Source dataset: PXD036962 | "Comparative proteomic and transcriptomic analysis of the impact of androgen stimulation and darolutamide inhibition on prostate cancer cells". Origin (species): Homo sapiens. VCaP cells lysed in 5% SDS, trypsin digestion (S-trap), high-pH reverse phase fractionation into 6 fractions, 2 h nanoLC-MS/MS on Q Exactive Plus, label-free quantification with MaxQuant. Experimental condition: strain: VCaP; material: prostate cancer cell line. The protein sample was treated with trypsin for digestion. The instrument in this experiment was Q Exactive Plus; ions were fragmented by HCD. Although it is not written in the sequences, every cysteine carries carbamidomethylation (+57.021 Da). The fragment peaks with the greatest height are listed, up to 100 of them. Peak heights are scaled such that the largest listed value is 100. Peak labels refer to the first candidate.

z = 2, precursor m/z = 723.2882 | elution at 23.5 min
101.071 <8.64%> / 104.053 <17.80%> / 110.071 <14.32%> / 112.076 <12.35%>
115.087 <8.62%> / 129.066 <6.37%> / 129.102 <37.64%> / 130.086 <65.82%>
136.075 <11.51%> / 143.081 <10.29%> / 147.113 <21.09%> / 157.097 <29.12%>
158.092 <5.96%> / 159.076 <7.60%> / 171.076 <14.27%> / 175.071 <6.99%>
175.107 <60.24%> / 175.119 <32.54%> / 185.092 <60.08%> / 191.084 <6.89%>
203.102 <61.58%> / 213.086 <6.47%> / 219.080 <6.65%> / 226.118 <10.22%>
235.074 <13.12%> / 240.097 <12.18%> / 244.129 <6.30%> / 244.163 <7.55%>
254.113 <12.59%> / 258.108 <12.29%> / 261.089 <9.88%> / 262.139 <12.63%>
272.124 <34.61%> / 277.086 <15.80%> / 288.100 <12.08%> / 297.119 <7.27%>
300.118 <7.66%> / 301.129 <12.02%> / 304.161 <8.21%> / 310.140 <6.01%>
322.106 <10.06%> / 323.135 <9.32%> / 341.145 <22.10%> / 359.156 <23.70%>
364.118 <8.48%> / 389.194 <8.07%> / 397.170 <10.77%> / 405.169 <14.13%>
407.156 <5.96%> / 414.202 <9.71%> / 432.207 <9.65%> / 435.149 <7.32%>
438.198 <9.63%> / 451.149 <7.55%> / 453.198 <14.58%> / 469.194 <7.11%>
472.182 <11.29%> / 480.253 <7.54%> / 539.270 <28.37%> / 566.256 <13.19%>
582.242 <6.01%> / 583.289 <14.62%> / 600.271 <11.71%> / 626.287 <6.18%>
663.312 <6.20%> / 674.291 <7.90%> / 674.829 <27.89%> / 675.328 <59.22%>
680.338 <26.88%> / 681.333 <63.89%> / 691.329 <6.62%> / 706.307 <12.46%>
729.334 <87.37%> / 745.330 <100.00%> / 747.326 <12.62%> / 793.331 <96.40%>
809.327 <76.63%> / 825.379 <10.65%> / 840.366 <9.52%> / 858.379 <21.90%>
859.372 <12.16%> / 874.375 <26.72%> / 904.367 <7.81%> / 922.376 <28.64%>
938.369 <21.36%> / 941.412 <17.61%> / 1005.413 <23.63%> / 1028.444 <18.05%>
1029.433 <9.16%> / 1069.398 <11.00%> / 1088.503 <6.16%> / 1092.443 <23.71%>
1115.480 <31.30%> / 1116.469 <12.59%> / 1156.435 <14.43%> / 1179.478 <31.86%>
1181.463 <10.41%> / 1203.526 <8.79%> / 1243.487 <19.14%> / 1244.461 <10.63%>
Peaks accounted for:
m/z 175.119: y1
m/z 453.198: y3
m/z 582.242: y4
m/z 793.331: y6
m/z 397.170: y6^2
m/z 922.376: y7
m/z 1069.398: y8
m/z 1156.435: y9
m/z 1243.487: y10
m/z 203.102: b2
m/z 158.092: y1-NH3
m/z 389.194: y3-CH4SO
m/z 729.334: y6-CH4SO
m/z 858.379: y7-CH4SO
m/z 904.367: y7-H2O
m/z 1005.413: y8-CH4SO
m/z 1092.443: y9-CH4SO
m/z 1179.478: y10-CH4SO
m/z 185.092: b2-H2O
m/z 272.124: b3-H2O
m/z 359.156: b4-H2O
m/z 175.107: a2
m/z 262.139: a3
m/z 322.106: int(SSM(ox))
m/z 323.135: int(EPN-H2O)
m/z 341.145: int(EPN)
m/z 364.118: int(SM(ox)E)
m/z 451.149: int(SSM(ox)E)
m/z 104.053: imm(M)
Best hit: TTSSM(ox)EPNEMM(ox)R
Confidence in the match: 55%
Also possible: TTSSM(ox)EPNEM(ox)MR 40%
Species: Homo sapiens